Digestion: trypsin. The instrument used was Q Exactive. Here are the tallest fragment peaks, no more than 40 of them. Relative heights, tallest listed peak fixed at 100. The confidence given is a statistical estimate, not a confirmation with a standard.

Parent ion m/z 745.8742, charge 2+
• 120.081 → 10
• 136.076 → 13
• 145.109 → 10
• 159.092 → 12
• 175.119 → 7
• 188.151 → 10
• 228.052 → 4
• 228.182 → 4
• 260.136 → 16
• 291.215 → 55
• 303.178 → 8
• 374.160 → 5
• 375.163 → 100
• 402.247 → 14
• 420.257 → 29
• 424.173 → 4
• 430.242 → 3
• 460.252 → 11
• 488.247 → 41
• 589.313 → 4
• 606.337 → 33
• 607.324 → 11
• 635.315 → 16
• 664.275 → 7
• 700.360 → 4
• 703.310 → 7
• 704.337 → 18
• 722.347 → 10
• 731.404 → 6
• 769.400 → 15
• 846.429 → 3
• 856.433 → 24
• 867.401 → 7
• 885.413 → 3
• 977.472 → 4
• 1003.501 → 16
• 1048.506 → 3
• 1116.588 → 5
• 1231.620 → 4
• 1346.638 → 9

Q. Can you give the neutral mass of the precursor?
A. A neutral mass of 1489.734 Da follows from (m/z − 1.00728) × 2.

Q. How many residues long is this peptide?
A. 9 residues long.

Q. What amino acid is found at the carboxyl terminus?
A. Lysine, K.

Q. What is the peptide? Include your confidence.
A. (itraq4)-DDLFSYWEK(itraq4) (almost certain)

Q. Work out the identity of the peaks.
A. 120.08: Imm-F; 136.08: Imm-Y; 145.11: tag ion; 159.09: Imm-W; 260.14: b(1); 291.22: y(1); 375.16: b(2); 402.25: y(2)-H2O; 420.26: y(2); 460.25: a(3); 488.25: b(3); 589.31: y(3)-NH3; 606.34: y(3); 607.32: a(4); 635.32: b(4); 704.34: b(5)-H2O; 722.35: b(5); 769.40: y(4); 856.43: y(5); 867.40: b(6)-H2O; 885.41: b(6); 1003.50: y(6); 1116.59: y(7); 1231.62: y(8)

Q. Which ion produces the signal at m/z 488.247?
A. The ion b(3) gives the peak at m/z 488.247; it corresponds to the first 3 residues (DDL), charge 1+.

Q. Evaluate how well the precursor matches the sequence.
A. We calculate m/z 745.8739, so the error is +0.4 ppm.